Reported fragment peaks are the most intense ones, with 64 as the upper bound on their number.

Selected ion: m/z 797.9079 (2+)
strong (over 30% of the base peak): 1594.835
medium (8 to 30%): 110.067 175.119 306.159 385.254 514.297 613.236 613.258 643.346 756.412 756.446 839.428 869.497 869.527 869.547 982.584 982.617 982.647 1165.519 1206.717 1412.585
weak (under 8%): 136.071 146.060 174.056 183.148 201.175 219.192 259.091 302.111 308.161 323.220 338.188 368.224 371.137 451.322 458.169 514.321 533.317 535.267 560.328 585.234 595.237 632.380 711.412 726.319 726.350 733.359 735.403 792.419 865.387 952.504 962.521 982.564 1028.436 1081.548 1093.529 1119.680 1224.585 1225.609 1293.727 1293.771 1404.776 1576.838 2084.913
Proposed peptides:
#1 [Acetyl]-MQSSHLLLEEPIR (secure, 99%)
Calculated monoisotopic mass: 1593.8185 Da; Backbone bonds with an ion: 10 of 12; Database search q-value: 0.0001; Measured neutral mass: 1593.801 Da; Order not shown by the fragments: P11-I12
Peak labels:
  174.056 b1
  175.119 y1
  302.111 b2
  368.224 y3-17
  371.137 b3-18
  385.254 y3
  458.169 b4-18
  514.297 y4
  560.328 y9^2
  595.237 b5-18
  613.236 b5
  643.346 y5
  726.319 b6
  756.412 y6
  869.497 y7
  952.504 b8
  982.584 y8
  1081.548 b9
  1293.727 y11
  1404.776 y12-17

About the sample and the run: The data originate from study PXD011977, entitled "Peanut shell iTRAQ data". This one is from Arachis hypogaea. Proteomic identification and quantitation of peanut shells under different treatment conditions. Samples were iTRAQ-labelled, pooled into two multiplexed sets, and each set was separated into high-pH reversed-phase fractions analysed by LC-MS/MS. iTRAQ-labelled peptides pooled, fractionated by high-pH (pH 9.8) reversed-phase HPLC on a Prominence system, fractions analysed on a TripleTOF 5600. Sample conditions: run type: fraction series; material: shell; extract: high-pH reversed-phase peptide fraction; itraq channels: mixed treatment conditions. Cleaved with trypsin. Acquisition instrument: TripleTOF 5600.